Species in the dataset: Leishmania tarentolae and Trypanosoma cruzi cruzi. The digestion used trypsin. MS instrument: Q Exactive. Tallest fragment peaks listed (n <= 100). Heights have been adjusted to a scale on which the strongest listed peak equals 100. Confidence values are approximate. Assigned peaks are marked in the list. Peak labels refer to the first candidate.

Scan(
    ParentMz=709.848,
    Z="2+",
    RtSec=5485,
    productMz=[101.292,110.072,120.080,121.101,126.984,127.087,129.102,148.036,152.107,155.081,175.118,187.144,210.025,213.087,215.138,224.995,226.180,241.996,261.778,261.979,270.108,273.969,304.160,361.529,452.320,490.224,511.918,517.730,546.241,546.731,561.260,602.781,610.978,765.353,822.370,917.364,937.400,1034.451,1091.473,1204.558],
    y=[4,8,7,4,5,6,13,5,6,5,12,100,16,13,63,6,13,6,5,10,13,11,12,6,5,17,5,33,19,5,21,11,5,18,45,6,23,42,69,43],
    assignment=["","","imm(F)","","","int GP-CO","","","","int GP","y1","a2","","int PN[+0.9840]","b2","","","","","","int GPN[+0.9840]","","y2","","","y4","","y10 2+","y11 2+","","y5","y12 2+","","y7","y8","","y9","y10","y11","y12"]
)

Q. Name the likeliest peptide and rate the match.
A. TILGPN[+0.9840]GGFAGEER (99%)